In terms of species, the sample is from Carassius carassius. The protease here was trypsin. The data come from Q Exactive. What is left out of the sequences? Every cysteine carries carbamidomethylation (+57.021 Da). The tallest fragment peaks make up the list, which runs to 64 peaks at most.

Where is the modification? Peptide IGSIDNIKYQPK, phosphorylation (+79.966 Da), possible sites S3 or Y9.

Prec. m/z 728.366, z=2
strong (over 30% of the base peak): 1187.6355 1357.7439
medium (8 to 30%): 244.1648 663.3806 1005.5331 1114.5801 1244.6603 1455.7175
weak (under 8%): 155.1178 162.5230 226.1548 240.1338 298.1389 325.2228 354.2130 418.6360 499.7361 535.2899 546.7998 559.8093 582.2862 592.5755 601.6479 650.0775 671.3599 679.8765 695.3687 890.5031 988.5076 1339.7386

y9++ at 559.8093, y5 at 663.3806 and y8 at 1005.5331 can be matched with the modification on S3, but not with it on Y9. S3 carries the modification: IGS(ph)IDNIKYQPK.

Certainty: firm, 99%
Fragment annotation: 226.15 y2-H2O, 240.13 b3-H3PO4, 244.16 y2, 354.21 y3-H2O, 535.29 y4, 559.81 y9++, 582.29 b6-H3PO4, 663.38 y5, 695.37 b7-H3PO4, 890.50 y7, 988.51 y8-NH3, 1005.53 y8, 1114.58 b10-H3PO4, 1187.64 y10-H3PO4, 1244.66 y11-H3PO4, 1455.72 precursor